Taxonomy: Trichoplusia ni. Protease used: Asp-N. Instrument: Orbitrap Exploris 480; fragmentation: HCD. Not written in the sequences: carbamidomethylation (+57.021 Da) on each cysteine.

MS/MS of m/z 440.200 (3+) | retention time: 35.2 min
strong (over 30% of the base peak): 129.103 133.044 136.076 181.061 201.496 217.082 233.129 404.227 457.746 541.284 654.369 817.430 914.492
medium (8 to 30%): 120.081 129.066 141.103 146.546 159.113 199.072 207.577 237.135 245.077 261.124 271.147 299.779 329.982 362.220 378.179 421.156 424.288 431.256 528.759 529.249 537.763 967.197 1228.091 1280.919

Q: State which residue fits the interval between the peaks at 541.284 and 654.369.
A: The gap amounts to 113.085; the matching residue is leucine or isoleucine (L/I) at residue mass 113.084.

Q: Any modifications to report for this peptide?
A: No, nothing to report.

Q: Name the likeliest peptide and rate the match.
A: DECPYLHRTAG, probability 99%

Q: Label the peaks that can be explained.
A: y2-H2O+ at 129.066; Imm-C(cam) at 133.044; Imm-Y at 136.076; a2+ at 217.082; internal PY-CO at 233.129; b2+ at 245.077; internal PY at 261.124; y5++ at 271.147; y4+ at 404.227; internal CPY at 421.156; y8++ at 457.746; y9-H2O++ at 528.759; y9-NH3++ at 529.249; y9++ at 537.763; y5+ at 541.284; y6+ at 654.369; y7+ at 817.430; y8+ at 914.492